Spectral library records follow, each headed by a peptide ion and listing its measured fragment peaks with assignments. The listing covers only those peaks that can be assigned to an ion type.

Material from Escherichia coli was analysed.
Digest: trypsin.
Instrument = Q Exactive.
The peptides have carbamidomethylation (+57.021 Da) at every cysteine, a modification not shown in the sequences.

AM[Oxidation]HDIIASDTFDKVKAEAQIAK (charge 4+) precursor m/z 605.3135
mz[584.251] = 100 = b5+,
mz[825.939] = 73 = y15++,
mz[129.102] = 57 = y1-H2O+,
mz[641.362] = 56 = y6-H2O+,
mz[861.957] = 51 = y16++ isotope,
mz[471.166] = 45 = b4+,
mz[861.454] = 43 = y16++,
mz[697.335] = 37 = b6+,
mz[858.504] = 36 = y8+,
mz[674.385] = 36 = y12++,
mz[782.424] = 31 = y14++,
mz[852.453] = 25 = y16-H2O++,
mz[600.851] = 24 = y11++,
mz[543.338] = 23 = y10++,
mz[556.255] = 23 = a5+,
mz[520.251] = 21 = b5-CH4SO+,
mz[147.113] = 20 = y1+,
mz[724.910] = 19 = y13++,
mz[218.150] = 17 = y2+,
mz[730.412] = 16 = y7+,
mz[155.081] = 15 = b2-CH4SO+,
mz[530.329] = 15 = y5+,
mz[130.086] = 15 = y1-NH3+,
mz[120.081] = 12 = imm F,
mz[574.639] = 12 = y16+++,
mz[449.924] = 12 = y12+++,
mz[331.233] = 10 = y3+,
mz[366.177] = 9 = HDI internal,
mz[970.429] = 9 = b9+
Estimated probability: 99%

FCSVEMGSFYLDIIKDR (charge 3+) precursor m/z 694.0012
mz[120.081] = 100 = imm F,
mz[136.076] = 34 = imm Y,
mz[175.119] = 14 = y1+,
mz[886.946] = 12 = y15++,
mz[872.520] = 10 = y7+,
mz[793.897] = 9 = y13++,
mz[531.326] = 9 = y4+,
mz[759.437] = 8 = y6+,
mz[308.106] = 7 = b2+,
mz[316.150] = 7 = SVE internal,
mz[644.409] = 7 = y5+,
mz[418.242] = 7 = y3+,
mz[1326.702] = 7 = y11+,
mz[102.055] = 6 = imm E,
mz[104.053] = 5 = imm M,
mz[158.092] = 5 = y1-NH3+,
mz[1035.583] = 5 = y8+,
mz[729.375] = 4 = y12++,
mz[280.112] = 4 = a2+,
mz[392.183] = 3 = YLD internal
Estimated probability: 99%